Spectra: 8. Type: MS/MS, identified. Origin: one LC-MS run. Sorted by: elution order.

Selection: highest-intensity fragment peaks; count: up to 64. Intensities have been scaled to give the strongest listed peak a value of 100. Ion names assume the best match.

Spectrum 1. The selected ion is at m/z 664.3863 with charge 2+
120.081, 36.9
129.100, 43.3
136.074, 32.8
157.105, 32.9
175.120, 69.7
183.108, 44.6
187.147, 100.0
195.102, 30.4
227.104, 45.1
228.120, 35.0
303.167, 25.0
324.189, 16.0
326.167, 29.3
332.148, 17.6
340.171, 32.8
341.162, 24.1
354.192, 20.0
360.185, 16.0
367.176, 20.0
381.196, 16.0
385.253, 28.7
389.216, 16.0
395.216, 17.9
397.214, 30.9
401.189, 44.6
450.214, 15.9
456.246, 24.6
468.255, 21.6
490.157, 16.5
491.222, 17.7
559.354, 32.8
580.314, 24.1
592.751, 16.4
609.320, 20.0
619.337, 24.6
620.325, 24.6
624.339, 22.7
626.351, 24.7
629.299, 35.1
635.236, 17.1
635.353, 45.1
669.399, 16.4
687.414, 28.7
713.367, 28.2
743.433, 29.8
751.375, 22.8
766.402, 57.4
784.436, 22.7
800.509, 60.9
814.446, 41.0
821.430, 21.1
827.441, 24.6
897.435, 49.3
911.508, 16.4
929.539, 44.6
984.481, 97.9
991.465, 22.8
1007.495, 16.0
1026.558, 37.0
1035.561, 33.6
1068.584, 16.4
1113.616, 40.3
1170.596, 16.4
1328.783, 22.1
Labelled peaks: 175.120 = y1 +R, 559.354 = y5, 687.414 = y6 +Q, 800.509 = y7 +L, 929.539 = y8 +E, 1113.616 = y10 +SP, 669.399 = y6-H2O, 187.147 = a2
Interpretation: TLSPELQALTVR
Posterior probability: 90%

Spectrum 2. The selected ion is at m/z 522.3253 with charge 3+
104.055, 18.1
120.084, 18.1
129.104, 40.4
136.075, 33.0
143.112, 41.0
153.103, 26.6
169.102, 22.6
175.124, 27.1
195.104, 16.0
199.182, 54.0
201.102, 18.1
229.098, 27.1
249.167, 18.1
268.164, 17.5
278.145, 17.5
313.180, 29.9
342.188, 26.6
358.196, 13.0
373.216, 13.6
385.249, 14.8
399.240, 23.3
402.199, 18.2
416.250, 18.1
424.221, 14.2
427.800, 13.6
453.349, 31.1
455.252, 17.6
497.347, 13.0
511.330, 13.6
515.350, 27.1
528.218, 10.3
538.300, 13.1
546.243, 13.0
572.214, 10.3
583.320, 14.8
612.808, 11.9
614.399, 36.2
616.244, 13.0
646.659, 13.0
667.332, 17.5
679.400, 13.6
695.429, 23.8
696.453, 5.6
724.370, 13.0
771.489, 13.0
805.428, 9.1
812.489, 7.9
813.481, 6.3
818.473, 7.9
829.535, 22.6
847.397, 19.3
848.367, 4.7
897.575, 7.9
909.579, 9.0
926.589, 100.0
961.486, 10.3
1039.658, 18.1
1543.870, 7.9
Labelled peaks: 614.399 = y6, 829.535 = y8 +SK, 926.589 = y9 +P, 1039.658 = y10 +L, 399.240 = y4-NH3, 812.489 = y8-NH3, 511.330 = y10-H2O++, 199.182 = a2, 104.055 = imm. M
Interpretation: LLAPMLPSKVVAIGR
Posterior probability: 90%

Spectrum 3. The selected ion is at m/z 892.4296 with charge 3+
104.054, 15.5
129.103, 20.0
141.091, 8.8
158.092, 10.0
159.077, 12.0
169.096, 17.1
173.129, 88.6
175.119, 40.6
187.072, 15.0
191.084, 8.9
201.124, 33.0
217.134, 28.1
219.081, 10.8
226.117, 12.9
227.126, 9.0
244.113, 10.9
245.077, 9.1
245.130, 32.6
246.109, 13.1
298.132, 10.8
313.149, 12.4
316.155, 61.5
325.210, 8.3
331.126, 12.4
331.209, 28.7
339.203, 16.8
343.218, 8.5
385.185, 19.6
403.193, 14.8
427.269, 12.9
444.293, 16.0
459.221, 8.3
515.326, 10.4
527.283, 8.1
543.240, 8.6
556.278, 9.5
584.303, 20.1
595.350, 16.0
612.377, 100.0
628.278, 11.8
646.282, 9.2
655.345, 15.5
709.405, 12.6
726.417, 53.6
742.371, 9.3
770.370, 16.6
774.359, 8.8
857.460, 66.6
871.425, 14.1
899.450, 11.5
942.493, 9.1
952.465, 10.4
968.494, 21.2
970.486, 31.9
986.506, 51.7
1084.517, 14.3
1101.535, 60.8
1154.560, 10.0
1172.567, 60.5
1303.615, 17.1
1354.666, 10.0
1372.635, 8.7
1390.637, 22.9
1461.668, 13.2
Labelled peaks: 175.119 = y1 +R, 331.209 = y3 +GV, 444.293 = y4 +L, 515.326 = y5 +A, 612.377 = y6 +P, 726.417 = y7 +N, 857.460 = y8 +M, 986.506 = y9 +E, 1101.535 = y10 +D, 1172.567 = y11 +A, 1303.615 = y12 +M, 1390.637 = y13 +S, 1461.668 = y14 +A, 201.124 = b2 +SL, 316.155 = b3 +D, 774.359 = b8, 871.425 = b9 +P, 970.486 = b10 +V, 158.092 = y1-NH3, 427.269 = y4-NH3, 595.350 = y6-NH3, 709.405 = y7-NH3, 968.494 = y9-H2O, 1084.517 = y10-NH3, 1154.560 = y11-H2O, 1372.635 = y13-H2O, 952.465 = b10-H2O, 1354.666 = b14-H2O, 173.129 = a2, 942.493 = a10, 159.077 = internal-AS, 169.096 = internal-PA, 187.072 = internal-DA, 191.084 = internal-SM-CO, 217.134 = internal-PF-CO, 219.081 = internal-SM, 245.077 = internal-DE, 245.130 = internal-PF, 331.126 = internal-DAGS, 339.203 = internal-PALG, 104.054 = imm. M
Interpretation: SLDAGSDKPVPFASMADEMNPALGVR
Posterior probability: 99%

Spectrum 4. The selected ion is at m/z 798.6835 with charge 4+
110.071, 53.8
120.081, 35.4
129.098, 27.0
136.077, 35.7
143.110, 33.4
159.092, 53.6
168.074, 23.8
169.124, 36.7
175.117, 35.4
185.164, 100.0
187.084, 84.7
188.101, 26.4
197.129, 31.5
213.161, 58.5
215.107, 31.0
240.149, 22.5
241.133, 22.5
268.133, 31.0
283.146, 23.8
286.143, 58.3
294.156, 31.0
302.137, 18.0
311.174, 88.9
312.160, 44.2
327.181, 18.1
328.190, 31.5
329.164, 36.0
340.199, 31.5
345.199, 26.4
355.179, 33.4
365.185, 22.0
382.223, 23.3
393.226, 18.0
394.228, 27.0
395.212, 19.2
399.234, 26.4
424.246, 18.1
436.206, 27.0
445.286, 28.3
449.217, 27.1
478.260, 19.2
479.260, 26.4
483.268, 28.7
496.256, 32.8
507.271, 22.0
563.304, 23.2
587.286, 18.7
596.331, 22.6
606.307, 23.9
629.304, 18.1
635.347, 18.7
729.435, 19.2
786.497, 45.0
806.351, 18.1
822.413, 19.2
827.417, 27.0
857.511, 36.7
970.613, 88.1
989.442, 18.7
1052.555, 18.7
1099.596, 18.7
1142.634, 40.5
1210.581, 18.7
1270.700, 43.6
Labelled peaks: 175.117 = y1 +R, 786.497 = y8, 857.511 = y9 +A, 970.613 = y10 +L, 1142.634 = y12 +GD, 1270.700 = y14 +GA, 1099.596 = y23++, 213.161 = b2 +LV, 328.190 = b3 +D, 399.234 = b4 +A, 185.164 = a2, 286.143 = internal-VDA, 311.174 = internal-PVN, 312.160 = internal-PVD, 449.217 = internal-HPVD, 110.071 = imm. H
Interpretation: LVDAVSVPVNITAHPVDGHGAGDLATLAGLGVR
Posterior probability: 90%

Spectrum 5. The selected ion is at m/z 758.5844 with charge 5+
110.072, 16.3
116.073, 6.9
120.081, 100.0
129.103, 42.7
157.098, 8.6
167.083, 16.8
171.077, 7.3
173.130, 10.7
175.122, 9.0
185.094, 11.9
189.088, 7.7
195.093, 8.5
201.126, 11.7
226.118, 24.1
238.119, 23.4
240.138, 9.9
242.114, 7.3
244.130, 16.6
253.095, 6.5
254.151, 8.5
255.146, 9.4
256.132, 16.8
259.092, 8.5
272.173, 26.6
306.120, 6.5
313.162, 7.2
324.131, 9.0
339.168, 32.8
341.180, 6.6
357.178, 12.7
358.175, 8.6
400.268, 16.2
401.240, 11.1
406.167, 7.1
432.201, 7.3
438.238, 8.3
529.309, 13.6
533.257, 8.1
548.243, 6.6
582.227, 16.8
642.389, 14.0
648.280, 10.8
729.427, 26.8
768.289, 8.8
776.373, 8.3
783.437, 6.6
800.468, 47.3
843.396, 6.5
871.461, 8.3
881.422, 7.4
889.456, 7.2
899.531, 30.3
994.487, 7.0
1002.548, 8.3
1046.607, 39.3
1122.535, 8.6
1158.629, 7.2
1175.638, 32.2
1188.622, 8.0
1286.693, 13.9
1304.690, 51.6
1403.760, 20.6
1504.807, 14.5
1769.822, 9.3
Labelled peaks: 175.122 = y1 +R, 272.173 = y2 +P, 400.268 = y3 +K, 529.309 = y4 +E, 642.389 = y5 +L, 729.427 = y6 +S, 800.468 = y7 +A, 899.531 = y8 +V, 1046.607 = y9 +F, 1175.638 = y10 +E, 1304.690 = y11 +E, 1403.760 = y12 +V, 1504.807 = y13 +T, 189.088 = b2 +ST, 432.201 = b4 +DK, 533.257 = b5 +T, 648.280 = b6 +D, 776.373 = b7 +K, 889.456 = b8 +L, 1002.548 = b9 +I, 1188.622 = b11 +AD, 1769.822 = b17, 255.146 = y2-NH3, 783.437 = y7-NH3, 1158.629 = y10-NH3, 1286.693 = y11-H2O, 171.077 = b2-H2O, 871.461 = b8-H2O, 157.098 = internal-PS-CO, 167.083 = internal-PS-H2O, 173.130 = internal-TV-CO, 185.094 = internal-PS, 201.126 = internal-TV, 238.119 = internal-PSA-H2O, 244.130 = internal-DK, 253.095 = internal-DH, 256.132 = internal-PSA, 259.092 = internal-EE, 324.131 = internal-ADH, 357.178 = internal-PSAT, 110.072 = imm. H, 120.081 = imm. F
Interpretation: STDKTDKLIADHGSEGNFIPSATVEEFVASLEKPR
Posterior probability: 99%

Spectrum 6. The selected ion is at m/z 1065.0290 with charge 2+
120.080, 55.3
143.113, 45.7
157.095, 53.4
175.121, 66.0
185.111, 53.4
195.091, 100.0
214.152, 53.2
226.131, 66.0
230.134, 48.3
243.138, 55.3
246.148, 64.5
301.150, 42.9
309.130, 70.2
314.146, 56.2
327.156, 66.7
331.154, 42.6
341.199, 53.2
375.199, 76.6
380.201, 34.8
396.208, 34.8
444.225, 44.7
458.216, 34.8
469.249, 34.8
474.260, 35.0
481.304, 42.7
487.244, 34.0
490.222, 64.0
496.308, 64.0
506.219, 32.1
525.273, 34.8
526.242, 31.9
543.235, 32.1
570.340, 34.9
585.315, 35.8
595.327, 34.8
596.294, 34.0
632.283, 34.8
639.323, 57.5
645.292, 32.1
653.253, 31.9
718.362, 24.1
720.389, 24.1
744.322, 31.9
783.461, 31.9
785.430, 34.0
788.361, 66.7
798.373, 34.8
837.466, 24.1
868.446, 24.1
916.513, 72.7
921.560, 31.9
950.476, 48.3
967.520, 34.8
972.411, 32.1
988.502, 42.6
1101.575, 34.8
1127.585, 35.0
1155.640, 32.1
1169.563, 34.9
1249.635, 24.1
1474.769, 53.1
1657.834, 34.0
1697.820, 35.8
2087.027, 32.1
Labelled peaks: 175.121 = y1 +R, 375.199 = y3 +EA, 490.222 = y4 +D, 916.513 = y8, 1657.834 = y15, 195.091 = b2 +GH, 309.130 = b3 +N, 543.235 = b5 +YA
Interpretation: GHNYAIVDEVDSILIDEAR
Posterior probability: 90%

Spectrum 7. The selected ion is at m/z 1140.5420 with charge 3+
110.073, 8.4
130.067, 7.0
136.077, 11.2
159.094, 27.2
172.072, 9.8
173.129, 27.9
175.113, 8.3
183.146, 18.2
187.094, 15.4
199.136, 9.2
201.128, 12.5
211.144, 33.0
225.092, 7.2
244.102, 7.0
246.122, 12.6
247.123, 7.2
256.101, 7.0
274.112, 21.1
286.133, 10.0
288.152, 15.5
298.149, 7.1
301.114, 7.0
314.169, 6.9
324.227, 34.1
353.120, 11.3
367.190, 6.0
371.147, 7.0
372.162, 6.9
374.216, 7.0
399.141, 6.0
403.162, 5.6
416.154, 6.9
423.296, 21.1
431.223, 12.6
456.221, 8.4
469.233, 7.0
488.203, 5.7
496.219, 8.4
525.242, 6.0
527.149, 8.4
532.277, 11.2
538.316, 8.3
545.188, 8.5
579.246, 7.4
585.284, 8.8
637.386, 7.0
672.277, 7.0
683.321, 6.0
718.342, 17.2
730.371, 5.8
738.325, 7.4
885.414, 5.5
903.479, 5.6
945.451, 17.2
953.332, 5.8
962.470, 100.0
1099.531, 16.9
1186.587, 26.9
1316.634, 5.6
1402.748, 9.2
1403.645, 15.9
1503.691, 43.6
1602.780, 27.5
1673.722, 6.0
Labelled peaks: 374.216 = y3 +AQR, 532.277 = y5 +TG, 962.470 = y8 +PFW, 1099.531 = y9 +H, 1186.587 = y10 +S, 1503.691 = y13 +TSE, 1602.780 = y14 +V, 288.152 = b3 +TVS, 945.451 = y8-NH3, 585.284 = y10-NH3++, 456.221 = b4-H2O, 173.129 = a2, 172.072 = internal-GN, 183.146 = internal-PL-CO, 211.144 = internal-PL, 301.114 = internal-GNE, 314.169 = internal-VVD, 324.227 = internal-PLI, 423.296 = internal-PLIV, 637.386 = internal-PLIVVD, 110.073 = imm. H, 136.077 = imm. Y, 159.094 = imm. W
Interpretation: TVSWEDGNEYPLIVVDVTSESHPFWTGAQR
Posterior probability: 90%

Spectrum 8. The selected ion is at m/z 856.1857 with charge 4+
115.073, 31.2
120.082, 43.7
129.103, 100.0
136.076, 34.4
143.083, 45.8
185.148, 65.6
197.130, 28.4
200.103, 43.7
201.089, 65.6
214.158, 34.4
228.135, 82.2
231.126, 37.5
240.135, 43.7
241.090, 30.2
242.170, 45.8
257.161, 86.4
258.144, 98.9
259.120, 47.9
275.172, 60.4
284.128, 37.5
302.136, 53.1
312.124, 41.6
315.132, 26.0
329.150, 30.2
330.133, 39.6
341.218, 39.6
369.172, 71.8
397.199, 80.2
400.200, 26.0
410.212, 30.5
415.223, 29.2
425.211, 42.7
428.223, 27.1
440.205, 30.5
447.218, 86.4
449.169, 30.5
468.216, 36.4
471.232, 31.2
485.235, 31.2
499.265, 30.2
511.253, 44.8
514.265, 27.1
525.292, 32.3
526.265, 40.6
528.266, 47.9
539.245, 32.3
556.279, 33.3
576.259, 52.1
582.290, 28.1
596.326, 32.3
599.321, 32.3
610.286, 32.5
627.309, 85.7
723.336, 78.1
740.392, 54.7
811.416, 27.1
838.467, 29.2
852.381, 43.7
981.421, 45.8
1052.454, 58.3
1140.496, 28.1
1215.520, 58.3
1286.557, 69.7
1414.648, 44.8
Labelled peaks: 275.172 = y2 +QK, 447.218 = y4 +GD, 576.259 = y5 +E, 723.336 = y6 +F, 852.381 = y7 +E, 981.421 = y8 +E, 1052.454 = y9 +A, 1215.520 = y10 +Y, 1286.557 = y11 +A, 1414.648 = y12 +K, 610.286 = y16+++, 143.083 = b2 +AA, 627.309 = b7, 740.392 = b8 +I, 811.416 = b9 +A, 129.103 = y1-H2O, 257.161 = y2-H2O, 258.144 = y2-NH3, 302.136 = internal-AET, 315.132 = internal-QEG, 341.218 = internal-LVQ, 449.169 = internal-FEGD, 120.082 = imm. F, 136.076 = imm. Y
Interpretation: AAAQEGVIAGGGSALVQIAETLKAYAEEFEGDQK
Posterior probability: 90%

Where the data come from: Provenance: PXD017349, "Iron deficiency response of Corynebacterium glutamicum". The sample was prepared from Corynebacterium glutamicum ATCC 13032. Sample conditions: strain: ATCC 13032; genotype: wild type; material: cells; medium: glucose minimal medium; time: late exponential phase; treatment: regular iron; dose: 36 µM iron. Proteins were proteolysed with trypsin. Acquired on TripleTOF 6600.